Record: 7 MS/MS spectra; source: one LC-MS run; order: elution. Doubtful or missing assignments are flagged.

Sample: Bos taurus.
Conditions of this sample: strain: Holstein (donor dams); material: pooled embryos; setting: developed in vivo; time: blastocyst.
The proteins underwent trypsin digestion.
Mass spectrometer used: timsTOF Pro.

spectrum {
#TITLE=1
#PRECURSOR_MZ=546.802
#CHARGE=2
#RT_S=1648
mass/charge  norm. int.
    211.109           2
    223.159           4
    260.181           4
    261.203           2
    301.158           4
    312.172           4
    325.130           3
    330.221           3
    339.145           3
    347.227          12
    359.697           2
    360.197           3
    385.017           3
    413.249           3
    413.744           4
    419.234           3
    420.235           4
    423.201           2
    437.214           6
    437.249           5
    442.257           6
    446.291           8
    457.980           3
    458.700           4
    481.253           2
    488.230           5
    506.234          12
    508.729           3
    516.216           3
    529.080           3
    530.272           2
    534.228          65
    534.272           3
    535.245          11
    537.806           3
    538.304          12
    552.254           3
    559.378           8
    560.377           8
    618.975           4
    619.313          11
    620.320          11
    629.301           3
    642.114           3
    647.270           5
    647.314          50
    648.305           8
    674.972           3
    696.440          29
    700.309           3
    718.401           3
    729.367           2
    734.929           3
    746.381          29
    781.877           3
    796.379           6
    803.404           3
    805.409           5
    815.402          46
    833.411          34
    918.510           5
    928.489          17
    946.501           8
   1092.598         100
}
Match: unassigned

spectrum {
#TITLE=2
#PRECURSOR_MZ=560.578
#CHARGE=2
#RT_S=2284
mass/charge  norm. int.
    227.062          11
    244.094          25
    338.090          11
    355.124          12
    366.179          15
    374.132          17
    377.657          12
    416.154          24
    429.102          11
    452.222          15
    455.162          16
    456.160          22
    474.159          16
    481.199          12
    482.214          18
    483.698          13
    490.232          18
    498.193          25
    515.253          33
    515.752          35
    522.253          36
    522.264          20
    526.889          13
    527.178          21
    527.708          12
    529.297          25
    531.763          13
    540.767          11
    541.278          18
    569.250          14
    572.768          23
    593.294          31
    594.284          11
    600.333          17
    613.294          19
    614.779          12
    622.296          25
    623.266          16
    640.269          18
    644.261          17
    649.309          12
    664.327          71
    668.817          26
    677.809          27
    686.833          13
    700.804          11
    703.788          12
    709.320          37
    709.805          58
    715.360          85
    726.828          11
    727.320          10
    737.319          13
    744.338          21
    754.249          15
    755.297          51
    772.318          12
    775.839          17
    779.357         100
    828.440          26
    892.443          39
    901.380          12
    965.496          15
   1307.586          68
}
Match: no peptide assigned

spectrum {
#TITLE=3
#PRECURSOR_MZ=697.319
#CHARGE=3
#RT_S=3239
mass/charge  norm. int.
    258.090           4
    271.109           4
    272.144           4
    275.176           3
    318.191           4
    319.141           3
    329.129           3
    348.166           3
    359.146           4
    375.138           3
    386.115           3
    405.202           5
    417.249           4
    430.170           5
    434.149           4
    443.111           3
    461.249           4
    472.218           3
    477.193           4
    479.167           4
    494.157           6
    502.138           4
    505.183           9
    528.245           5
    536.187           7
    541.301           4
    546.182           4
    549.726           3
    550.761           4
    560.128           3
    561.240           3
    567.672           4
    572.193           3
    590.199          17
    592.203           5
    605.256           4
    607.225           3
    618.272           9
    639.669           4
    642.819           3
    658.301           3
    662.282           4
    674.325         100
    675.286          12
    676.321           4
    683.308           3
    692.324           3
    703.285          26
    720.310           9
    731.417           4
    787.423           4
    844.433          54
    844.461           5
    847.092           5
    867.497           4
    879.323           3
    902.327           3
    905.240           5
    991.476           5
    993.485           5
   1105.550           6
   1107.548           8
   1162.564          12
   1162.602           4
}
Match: no reliable match
Some peaks fit a peptide that may have been co-isolated: AC[Carbamidomethyl]GNFGIPC[Carbamidomethyl]ELR [z=2] - y5 674.325, b7 720.310, y7 844.433, y9 1105.550, y10 1162.564

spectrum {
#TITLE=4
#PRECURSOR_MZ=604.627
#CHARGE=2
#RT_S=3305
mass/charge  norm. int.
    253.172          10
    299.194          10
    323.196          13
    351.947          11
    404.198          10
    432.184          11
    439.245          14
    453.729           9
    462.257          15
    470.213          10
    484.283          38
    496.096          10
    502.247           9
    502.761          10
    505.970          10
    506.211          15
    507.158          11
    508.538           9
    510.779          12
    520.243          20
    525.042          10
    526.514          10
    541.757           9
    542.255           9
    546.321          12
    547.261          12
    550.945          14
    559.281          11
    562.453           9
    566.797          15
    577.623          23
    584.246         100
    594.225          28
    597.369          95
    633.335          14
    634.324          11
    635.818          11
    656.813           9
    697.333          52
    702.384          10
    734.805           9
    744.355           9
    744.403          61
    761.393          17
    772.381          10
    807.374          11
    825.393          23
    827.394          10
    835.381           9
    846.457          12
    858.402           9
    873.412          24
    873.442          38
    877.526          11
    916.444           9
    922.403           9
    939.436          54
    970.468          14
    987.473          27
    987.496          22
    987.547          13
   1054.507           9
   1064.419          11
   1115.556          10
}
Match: not identified
Some peaks fit a peptide that may have been co-isolated: IRVDIM[Oxidation]ENQIM[Oxidation]DFR [z=3] - y4 584.246, b5 597.369, y5 697.333, b6 744.403, y6 825.393, y7 939.436, b8 987.496, b9 1115.556

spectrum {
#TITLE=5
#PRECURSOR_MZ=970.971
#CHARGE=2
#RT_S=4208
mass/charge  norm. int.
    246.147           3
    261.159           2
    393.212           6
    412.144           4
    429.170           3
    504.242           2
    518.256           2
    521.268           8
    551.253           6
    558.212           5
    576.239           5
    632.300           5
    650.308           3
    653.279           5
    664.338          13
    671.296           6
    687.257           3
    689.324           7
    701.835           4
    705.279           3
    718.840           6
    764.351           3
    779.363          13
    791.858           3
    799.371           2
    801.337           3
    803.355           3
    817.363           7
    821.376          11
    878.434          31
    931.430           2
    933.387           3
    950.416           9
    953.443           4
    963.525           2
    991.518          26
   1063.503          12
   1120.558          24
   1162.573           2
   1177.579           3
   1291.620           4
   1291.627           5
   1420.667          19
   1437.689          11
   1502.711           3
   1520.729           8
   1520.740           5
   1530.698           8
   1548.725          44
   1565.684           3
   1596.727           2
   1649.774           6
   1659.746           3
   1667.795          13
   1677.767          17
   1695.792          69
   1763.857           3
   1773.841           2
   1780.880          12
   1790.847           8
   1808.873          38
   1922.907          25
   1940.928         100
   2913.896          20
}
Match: unknown

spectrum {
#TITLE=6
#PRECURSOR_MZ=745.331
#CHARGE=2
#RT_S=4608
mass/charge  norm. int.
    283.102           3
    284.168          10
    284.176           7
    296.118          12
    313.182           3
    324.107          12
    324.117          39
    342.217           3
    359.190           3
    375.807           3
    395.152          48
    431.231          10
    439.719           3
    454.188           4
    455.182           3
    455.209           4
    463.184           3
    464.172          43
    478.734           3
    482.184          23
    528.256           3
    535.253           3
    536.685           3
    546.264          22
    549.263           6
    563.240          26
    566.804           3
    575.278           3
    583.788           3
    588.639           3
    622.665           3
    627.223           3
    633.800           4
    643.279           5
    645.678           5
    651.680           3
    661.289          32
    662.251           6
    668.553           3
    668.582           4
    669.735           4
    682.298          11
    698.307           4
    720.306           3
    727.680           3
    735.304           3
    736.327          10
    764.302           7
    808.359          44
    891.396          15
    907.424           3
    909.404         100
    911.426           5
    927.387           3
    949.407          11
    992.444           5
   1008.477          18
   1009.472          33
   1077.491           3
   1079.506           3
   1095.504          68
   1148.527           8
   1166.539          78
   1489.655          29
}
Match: no reliable match

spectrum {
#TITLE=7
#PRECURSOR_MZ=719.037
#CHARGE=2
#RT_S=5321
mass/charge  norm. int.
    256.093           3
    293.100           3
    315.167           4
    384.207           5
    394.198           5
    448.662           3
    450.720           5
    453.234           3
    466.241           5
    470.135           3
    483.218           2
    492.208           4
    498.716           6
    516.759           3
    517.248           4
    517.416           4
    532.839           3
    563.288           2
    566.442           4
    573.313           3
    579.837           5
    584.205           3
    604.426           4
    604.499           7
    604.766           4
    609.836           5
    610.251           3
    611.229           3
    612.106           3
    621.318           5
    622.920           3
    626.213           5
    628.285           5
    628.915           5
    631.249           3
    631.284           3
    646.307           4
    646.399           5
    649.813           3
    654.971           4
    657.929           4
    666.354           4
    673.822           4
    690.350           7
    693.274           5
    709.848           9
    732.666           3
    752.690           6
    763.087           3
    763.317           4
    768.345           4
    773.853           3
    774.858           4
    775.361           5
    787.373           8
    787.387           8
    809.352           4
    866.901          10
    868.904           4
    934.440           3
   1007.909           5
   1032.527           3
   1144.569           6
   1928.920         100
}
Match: unassigned